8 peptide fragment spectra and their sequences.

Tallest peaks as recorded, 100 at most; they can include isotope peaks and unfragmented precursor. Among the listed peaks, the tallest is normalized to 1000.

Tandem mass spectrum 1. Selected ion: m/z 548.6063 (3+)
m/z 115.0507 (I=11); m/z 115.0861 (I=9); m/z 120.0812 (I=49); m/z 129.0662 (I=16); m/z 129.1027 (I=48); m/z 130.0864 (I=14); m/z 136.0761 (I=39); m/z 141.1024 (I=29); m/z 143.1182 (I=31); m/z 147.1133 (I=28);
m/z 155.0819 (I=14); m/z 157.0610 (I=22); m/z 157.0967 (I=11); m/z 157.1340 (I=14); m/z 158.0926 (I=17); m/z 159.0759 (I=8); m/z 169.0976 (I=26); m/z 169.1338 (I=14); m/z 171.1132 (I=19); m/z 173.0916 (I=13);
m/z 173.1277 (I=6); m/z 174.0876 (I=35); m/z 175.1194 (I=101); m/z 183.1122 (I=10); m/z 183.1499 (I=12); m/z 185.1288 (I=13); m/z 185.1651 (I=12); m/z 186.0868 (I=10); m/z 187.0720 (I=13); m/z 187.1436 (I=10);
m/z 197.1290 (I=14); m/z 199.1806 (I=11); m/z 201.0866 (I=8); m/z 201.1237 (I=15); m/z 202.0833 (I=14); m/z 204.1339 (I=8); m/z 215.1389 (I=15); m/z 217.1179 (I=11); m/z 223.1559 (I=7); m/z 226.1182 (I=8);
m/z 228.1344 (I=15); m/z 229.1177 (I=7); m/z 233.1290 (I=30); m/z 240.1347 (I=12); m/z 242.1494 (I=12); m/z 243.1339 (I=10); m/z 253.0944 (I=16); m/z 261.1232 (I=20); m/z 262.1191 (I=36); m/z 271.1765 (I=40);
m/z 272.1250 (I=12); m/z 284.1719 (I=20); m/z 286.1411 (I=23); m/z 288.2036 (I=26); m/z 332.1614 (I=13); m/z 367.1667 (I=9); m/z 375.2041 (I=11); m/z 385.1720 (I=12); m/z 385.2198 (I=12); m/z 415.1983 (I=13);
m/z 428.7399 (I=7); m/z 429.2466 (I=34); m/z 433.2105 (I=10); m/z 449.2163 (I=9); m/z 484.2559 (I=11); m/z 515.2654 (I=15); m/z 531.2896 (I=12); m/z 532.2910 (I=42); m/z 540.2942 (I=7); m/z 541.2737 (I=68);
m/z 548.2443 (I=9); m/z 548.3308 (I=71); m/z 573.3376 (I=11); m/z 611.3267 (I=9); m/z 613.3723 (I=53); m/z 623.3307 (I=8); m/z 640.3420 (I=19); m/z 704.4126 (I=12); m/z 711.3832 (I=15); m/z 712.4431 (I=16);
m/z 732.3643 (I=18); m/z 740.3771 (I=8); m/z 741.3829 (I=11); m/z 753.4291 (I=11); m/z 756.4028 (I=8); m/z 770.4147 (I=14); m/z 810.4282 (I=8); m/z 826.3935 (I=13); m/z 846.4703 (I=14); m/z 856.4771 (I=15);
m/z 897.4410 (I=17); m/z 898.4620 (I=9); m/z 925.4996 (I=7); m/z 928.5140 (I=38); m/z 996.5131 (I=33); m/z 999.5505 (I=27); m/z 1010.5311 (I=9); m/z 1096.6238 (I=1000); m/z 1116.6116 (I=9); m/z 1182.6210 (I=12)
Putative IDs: {"NSPYATLADAVGAEHK": "probable, 90%"}
Order not shown by the fragments: N1-S2, P3-Y4, A5-T6, A13-E14
Fragment assignments: 147.1133 (y1); 284.1719 (y2); 484.2559 (y4); 541.2737 (y5); 640.3420 (y6); 711.3832 (y7); 826.3935 (y8); 897.4410 (y9); 1010.5311 (y10); 1182.6210 (y12); 202.0833 (b2); 129.1027 (y1-18); 130.0864 (y1-17); 174.0876 (a2); 136.0761 (imm. Y)

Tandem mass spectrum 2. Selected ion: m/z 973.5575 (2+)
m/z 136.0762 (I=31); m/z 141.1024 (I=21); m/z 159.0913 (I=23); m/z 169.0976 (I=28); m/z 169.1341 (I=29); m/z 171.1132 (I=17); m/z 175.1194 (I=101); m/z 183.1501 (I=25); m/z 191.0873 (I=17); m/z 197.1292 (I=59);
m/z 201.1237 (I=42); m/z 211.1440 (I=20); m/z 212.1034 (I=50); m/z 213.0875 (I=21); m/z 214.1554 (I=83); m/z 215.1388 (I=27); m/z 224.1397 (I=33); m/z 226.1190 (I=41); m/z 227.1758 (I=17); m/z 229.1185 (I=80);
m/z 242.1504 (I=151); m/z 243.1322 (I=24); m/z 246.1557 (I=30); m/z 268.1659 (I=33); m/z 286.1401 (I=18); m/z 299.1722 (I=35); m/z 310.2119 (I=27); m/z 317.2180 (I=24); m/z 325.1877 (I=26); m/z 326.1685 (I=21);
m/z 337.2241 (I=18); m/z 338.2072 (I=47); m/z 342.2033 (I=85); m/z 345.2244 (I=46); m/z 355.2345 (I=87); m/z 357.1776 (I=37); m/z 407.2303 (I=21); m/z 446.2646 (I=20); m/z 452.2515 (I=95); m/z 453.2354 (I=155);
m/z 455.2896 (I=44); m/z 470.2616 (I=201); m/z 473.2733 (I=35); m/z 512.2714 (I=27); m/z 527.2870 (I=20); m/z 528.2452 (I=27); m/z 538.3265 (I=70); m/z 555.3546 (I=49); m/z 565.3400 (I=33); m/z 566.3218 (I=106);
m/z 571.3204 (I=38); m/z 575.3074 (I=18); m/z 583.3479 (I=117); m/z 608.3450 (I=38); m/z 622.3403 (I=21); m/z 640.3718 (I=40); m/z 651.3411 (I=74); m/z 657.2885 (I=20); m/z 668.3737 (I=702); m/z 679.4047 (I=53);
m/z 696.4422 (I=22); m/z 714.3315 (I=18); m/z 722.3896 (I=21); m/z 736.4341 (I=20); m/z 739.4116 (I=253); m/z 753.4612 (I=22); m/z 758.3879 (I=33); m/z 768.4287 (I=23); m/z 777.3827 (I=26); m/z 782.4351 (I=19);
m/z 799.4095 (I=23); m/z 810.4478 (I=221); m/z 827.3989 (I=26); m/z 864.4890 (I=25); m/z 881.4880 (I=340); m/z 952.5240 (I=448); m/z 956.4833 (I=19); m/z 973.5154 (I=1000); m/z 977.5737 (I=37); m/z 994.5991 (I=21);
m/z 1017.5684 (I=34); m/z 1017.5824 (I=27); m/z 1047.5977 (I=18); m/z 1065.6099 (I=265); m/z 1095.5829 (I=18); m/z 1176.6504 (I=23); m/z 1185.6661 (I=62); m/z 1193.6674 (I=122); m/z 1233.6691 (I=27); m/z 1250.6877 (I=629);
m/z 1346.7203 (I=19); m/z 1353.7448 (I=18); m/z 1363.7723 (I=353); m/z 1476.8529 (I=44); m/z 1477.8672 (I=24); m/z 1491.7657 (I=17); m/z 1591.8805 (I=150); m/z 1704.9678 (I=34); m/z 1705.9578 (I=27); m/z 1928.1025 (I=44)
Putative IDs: {"QLIDILGQLAAAAPPEVAR": "confident, 99%"}
Order not shown by the fragments: Q1-L2, P15-E16
Fragment assignments: 175.1194 (y1); 246.1557 (y2); 345.2244 (y3); 571.3204 (y5); 668.3737 (y6); 739.4116 (y7); 810.4478 (y8); 881.4880 (y9); 952.5240 (y10); 1065.6099 (y11); 1193.6674 (y12); 1250.6877 (y13); 1363.7723 (y14); 1476.8529 (y15); 1591.8805 (y16); 1704.9678 (y17); 242.1504 (b2); 355.2345 (b3); 470.2616 (b4); 583.3479 (b5); 994.5991 (b9); 651.3411 (y6-17); 722.3896 (y7-17); 1047.5977 (y11-18); 1176.6504 (y12-17); 1233.6691 (y13-17); 224.1397 (b2-18); 337.2241 (b3-18); 338.2072 (b3-17); 452.2515 (b4-18); 453.2354 (b4-17); 565.3400 (b5-18); 566.3218 (b5-17); 679.4047 (b6-17); 864.4890 (b8-17); 977.5737 (b9-17); 214.1554 (a2); 555.3546 (a5); 141.1024 (internal AP-28); 169.0976 (internal AP); 171.1132 (internal LG); 201.1237 (internal ID-28); 227.1758 (internal LI); 229.1185 (internal ID); 299.1722 (internal LGQ); 342.2033 (internal LID); 455.2896 (internal LIDI); 1477.8672 (y15+i); 1705.9578 (y17+i)

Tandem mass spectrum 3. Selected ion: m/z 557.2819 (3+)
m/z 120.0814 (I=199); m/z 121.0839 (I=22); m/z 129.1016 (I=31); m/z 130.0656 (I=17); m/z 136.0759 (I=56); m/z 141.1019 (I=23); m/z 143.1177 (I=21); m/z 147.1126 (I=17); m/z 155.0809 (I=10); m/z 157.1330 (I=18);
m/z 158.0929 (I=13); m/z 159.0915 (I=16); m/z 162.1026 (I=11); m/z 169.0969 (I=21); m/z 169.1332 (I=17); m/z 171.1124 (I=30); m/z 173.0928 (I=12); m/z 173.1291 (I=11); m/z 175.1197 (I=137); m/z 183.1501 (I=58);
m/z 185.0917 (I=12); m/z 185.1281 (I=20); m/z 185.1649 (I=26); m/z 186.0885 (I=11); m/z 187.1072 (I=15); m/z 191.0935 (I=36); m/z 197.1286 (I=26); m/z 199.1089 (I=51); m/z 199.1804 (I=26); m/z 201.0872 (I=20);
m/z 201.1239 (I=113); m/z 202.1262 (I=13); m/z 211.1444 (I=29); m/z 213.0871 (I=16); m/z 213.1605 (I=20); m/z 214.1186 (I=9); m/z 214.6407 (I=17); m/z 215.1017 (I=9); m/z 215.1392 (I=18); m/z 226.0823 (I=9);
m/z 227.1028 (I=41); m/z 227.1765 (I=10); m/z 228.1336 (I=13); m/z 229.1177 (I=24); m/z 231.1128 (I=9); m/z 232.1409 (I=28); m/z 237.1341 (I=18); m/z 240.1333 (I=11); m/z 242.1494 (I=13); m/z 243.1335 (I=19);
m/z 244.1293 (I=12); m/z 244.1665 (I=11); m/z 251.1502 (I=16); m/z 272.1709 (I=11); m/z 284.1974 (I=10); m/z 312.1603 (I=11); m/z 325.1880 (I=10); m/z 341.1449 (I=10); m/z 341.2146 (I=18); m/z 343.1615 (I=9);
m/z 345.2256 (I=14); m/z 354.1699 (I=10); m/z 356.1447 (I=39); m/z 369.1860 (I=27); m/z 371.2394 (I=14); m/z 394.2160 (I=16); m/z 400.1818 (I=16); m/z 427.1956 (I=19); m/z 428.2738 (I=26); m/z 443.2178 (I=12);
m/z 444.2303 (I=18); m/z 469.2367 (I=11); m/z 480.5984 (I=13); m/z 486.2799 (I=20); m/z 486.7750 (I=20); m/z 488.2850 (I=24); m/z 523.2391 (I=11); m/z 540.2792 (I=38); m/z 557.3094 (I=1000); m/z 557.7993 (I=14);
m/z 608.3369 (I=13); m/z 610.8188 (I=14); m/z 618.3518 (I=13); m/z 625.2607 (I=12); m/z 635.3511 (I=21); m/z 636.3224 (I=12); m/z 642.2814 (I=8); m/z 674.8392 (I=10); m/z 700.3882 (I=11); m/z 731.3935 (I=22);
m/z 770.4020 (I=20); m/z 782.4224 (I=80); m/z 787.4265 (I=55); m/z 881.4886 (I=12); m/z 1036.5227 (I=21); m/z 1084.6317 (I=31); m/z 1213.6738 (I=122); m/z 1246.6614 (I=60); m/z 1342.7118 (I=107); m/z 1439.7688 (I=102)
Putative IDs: {"VANDQNFVFFNNLK": "confident, 99%"}
Order not shown by the fragments: V1-A2, N3-D4, Q5-N6, N11-L13
Fragment assignments: 147.1126 (y1); 488.2850 (y4); 635.3511 (y5); 782.4224 (y6); 881.4886 (y7); 171.1124 (b2); 400.1818 (b4); 642.2814 (b6); 129.1016 (y1-18); 625.2607 (b6-17); 143.1177 (a2); 120.0814 (imm. F); 121.0839 (imm. F+i)

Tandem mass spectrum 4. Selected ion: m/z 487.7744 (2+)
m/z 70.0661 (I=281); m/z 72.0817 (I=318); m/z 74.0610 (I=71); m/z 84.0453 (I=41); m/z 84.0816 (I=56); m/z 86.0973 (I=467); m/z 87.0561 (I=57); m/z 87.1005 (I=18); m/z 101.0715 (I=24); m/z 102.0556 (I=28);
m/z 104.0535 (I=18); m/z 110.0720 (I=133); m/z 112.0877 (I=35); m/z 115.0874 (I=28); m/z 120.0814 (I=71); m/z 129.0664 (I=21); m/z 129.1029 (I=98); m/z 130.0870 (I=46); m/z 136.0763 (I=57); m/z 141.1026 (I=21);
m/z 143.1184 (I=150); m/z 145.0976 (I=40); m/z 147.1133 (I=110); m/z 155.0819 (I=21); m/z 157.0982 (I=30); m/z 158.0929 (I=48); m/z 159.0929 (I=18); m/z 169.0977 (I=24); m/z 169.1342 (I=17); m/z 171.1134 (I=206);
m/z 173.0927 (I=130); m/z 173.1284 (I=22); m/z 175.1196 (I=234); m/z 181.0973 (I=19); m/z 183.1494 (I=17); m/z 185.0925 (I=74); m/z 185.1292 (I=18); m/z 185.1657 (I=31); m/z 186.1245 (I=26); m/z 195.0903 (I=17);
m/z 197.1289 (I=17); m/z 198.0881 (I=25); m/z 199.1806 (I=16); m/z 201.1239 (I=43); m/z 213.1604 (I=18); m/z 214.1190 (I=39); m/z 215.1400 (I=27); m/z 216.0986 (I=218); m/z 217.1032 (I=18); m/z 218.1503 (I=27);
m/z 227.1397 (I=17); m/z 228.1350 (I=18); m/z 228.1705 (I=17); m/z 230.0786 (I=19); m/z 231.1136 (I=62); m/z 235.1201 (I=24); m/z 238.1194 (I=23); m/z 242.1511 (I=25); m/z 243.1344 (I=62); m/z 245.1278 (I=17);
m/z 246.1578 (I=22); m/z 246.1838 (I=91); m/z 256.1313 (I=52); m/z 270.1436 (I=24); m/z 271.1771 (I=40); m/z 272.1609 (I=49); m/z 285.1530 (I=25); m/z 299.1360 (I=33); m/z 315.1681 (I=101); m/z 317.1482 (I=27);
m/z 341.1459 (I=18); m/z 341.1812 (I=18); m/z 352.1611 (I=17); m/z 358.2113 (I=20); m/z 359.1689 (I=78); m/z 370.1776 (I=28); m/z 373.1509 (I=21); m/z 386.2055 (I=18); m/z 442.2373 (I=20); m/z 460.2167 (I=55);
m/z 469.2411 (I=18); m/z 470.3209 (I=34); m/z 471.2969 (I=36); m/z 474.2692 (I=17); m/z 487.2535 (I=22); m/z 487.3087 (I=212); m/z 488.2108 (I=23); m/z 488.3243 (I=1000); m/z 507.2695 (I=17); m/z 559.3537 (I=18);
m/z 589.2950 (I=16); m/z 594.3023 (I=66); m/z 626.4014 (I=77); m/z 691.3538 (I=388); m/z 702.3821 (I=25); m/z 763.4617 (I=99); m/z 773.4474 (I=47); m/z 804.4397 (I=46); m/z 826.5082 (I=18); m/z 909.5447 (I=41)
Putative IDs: {"AVLPSNFAR": "confident, 99%"}
Order not shown by the fragments: A1-V2, N6-F7
Fragment assignments: 175.1196 (y1); 246.1578 (y2); 507.2695 (y4); 594.3023 (y5); 691.3538 (y6); 804.4397 (y7); 171.1134 (b2); 158.0929 (y1-17); 143.1184 (a2); 157.0982 (internal PS-28); 185.0925 (internal PS); 185.1657 (internal VL-28); 213.1604 (internal VL); 299.1360 (internal PSN); 70.0661 (imm. P); 72.0817 (imm. V); 86.0973 (imm. L/I); 87.0561 (imm. N); 112.0877 (imm. R-17); 120.0814 (imm. F); 87.1005 (imm. L/I+i)

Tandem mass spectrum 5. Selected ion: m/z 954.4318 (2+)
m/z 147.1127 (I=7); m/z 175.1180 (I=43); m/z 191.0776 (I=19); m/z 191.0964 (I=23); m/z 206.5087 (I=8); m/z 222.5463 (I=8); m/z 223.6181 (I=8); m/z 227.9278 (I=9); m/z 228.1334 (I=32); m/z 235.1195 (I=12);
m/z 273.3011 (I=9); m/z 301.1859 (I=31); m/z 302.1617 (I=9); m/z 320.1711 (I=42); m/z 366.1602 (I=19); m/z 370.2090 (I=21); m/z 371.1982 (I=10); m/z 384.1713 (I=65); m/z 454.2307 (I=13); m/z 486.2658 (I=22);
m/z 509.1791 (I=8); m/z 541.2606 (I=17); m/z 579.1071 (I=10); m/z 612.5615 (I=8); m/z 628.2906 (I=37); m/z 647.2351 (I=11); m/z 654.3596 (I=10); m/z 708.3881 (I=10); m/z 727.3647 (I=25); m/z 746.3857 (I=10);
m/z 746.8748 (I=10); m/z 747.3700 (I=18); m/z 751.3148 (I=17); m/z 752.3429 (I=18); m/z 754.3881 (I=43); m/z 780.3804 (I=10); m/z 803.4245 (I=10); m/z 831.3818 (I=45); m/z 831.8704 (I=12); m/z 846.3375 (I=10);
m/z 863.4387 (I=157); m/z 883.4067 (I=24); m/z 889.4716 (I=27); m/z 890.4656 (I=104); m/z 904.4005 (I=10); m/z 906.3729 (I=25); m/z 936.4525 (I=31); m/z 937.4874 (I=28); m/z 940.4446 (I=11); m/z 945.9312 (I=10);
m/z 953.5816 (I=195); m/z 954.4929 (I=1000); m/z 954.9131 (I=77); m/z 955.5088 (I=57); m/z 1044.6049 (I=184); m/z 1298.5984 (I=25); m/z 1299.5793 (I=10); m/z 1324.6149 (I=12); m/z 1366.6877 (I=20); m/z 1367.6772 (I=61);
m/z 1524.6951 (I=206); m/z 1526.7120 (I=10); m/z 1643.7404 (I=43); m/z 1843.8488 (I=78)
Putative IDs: {"M[+15.9949]VHPESAAEGEPGAEQPR": "probable, 90%"}
Order not shown by the fragments: M1-V2, P4-E5, S6-E9, G10-E11, P12-P17
Fragment assignments: 175.1180 (y1); 754.3881 (y7); 940.4446 (y9); 1298.5984 (y13); 1524.6951 (y15); 831.3818 (y16^2); 384.1713 (b3); 1643.7404 (y16-18); 320.1711 (b3-64); 366.1602 (b3-18)

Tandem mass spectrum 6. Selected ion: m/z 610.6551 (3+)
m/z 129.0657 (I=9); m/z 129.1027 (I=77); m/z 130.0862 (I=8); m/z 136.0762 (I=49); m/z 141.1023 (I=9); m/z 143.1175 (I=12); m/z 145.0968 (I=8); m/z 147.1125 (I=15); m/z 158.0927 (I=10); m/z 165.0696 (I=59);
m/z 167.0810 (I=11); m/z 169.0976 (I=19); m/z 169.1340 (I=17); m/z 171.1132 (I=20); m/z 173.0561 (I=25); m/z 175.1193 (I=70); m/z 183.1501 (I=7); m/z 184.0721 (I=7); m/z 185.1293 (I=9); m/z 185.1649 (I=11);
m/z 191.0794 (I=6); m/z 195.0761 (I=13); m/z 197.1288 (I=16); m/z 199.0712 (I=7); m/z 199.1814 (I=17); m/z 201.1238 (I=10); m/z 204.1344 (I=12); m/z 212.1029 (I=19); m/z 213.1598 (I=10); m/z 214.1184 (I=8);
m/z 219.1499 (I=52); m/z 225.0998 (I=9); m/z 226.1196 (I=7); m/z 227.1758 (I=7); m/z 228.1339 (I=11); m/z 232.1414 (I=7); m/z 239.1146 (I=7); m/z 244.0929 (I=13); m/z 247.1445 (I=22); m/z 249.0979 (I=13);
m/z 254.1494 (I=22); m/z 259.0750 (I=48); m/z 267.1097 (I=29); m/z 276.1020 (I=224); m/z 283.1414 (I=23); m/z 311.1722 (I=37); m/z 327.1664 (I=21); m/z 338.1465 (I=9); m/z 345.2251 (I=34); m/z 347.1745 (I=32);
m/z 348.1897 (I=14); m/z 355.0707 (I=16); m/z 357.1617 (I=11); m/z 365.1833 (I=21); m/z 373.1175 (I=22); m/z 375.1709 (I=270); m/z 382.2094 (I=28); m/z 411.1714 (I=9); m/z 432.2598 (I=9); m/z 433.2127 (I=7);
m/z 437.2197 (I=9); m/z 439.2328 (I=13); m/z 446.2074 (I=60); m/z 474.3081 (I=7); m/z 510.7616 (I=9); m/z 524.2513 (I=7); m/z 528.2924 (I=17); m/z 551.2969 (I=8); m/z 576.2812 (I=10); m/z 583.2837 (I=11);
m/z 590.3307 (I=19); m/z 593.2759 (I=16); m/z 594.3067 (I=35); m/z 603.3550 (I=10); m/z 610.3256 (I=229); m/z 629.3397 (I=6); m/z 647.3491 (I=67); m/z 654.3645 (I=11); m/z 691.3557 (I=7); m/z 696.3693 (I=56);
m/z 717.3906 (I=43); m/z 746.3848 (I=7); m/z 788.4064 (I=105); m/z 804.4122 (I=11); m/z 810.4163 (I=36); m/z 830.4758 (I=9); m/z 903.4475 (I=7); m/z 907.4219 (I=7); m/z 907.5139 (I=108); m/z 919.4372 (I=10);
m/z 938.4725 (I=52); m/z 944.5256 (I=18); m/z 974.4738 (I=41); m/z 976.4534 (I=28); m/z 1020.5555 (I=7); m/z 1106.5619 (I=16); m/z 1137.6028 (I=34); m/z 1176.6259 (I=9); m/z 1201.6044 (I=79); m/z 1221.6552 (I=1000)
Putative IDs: {"DGAGKPAVPVGAYGSAVSAR": "probable, 90%"}
Order not shown by the fragments: D1-G2, G4-V8, P9-V10, G11-A12, S15-A16, V17-A19
Fragment assignments: 175.1193 (y1); 432.2598 (y4); 590.3307 (y6); 647.3491 (y7); 810.4163 (y8); 938.4725 (y10); 173.0561 (b2); 244.0929 (b3); 696.3693 (b8); 1020.5555 (b12); 158.0927 (y1-17); 629.3397 (y7-18); 510.7616 (y11-17^2); 136.0762 (imm. Y)

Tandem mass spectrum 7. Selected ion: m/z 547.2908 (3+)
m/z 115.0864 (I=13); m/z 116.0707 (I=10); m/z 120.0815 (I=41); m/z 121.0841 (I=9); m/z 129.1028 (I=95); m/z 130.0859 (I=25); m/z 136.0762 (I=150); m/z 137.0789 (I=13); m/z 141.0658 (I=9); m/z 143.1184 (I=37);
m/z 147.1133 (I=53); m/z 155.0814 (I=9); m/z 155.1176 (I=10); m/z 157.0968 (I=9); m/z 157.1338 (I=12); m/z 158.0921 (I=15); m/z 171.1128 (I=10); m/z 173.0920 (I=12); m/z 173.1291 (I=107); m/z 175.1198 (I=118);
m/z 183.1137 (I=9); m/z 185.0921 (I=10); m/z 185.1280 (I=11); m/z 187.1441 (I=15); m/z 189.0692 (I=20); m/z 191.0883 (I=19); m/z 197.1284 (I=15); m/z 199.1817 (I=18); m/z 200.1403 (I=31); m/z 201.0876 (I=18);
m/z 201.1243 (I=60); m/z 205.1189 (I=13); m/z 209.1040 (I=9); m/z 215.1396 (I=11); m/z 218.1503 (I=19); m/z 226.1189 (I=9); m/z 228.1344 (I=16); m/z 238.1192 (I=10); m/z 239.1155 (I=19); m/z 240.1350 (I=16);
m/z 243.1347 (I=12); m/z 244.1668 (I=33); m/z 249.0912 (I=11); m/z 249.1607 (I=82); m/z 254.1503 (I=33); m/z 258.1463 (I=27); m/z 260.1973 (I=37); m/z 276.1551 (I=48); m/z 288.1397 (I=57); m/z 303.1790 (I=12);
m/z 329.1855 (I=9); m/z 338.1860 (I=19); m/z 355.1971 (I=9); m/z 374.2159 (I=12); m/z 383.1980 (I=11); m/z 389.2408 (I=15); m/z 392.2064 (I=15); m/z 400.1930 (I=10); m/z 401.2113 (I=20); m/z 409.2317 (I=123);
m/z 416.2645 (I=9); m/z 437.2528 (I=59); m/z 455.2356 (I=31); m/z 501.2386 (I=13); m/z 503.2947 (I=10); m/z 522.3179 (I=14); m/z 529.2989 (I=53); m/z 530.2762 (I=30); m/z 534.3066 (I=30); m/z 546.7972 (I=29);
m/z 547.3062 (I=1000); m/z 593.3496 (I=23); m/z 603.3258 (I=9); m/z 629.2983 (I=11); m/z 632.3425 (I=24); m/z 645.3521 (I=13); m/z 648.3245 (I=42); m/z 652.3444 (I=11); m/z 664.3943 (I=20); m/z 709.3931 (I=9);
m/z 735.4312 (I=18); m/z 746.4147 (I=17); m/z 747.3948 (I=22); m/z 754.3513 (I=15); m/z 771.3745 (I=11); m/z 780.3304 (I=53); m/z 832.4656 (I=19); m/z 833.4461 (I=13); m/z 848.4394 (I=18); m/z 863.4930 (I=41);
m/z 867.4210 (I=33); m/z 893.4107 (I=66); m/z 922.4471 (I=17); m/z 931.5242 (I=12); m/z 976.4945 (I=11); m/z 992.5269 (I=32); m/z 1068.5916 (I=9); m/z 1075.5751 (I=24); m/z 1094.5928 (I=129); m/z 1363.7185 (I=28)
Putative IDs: {"YLAGDKEGAAAAIPHR": "confident, 99%"}
Order not shown by the fragments: Y1-L2, A3-K6, G8-A9, P14-H15
Fragment assignments: 175.1198 (y1); 409.2317 (y3); 205.1189 (y3^2); 522.3179 (y4); 593.3496 (y5); 664.3943 (y6); 735.4312 (y7); 863.4930 (y9); 992.5269 (y10); 1363.7185 (y14); 648.3245 (b6); 976.4945 (b10); 158.0921 (y1-17); 392.2064 (y3-17); 249.1607 (a2); 136.0762 (imm. Y); 137.0789 (imm. Y+i)

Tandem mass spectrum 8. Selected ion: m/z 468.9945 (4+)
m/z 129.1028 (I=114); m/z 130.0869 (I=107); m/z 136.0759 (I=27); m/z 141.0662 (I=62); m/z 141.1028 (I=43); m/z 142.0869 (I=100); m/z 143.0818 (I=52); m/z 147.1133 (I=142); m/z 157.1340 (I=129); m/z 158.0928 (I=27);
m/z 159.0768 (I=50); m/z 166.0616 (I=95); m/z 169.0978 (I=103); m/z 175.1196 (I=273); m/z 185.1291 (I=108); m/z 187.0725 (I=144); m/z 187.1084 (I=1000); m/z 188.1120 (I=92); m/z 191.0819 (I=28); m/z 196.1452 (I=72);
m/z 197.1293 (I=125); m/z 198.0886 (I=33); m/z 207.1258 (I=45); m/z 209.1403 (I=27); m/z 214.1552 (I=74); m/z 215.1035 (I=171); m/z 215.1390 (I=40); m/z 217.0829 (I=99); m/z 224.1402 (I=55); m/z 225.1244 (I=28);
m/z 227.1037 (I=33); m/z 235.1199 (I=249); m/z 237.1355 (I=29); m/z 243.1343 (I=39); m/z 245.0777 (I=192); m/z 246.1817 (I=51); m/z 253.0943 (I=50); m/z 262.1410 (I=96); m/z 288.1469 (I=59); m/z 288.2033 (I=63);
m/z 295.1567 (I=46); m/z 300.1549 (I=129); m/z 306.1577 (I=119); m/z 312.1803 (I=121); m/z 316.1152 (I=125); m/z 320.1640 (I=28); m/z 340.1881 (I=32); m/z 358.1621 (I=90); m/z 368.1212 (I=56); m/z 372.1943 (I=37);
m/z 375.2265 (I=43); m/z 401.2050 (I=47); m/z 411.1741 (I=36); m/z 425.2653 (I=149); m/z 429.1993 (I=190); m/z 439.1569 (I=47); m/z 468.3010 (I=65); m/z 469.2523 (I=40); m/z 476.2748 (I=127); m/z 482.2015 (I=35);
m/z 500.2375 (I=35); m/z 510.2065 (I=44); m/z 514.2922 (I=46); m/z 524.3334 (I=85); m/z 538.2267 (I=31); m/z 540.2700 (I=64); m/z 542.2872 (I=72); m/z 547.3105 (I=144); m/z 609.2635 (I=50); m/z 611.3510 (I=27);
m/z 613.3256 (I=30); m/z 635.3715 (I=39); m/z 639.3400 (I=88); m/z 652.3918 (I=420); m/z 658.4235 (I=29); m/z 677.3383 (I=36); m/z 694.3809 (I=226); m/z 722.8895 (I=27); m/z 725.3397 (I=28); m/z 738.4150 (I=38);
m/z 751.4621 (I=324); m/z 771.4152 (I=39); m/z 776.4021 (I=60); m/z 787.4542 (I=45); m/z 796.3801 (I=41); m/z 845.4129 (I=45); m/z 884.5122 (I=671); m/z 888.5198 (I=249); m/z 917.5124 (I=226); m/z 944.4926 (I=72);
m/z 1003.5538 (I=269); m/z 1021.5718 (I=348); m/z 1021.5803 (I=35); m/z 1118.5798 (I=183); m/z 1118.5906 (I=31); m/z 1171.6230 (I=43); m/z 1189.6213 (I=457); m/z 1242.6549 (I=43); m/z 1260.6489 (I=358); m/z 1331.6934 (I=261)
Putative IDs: {"IADELAAADDHVQVLHR": "confident, 99%"}
Order not shown by the fragments: I1-A2
Fragment assignments: 175.1196 (y1); 312.1803 (y2); 425.2653 (y3); 524.3334 (y4); 652.3918 (y5); 751.4621 (y6); 888.5198 (y7); 1003.5538 (y8); 1118.5798 (y9); 1189.6213 (y10); 1260.6489 (y11); 1331.6934 (y12); 722.8895 (y13^2); 185.1291 (b2); 300.1549 (b3); 429.1993 (b4); 542.2872 (b5); 613.3256 (b6); 158.0928 (y1-17); 295.1567 (y2-17); 635.3715 (y5-17); 1242.6549 (y11-18); 157.1340 (a2); 401.2050 (a4); 514.2922 (a5); 316.1152 (internal ADE); 358.1621 (internal DEL); 368.1212 (internal DDH); 439.1569 (internal ADDH)

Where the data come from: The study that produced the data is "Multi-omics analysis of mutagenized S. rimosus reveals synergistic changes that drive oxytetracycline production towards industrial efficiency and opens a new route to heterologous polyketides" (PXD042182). Sample organism: Streptomyces rimosus subsp. rimosus. Digestion enzyme: trypsin. The data come from Q Exactive HF. The peak lists were processed by MaxQuant, which moves fragments of known charge to their 1+ m/z.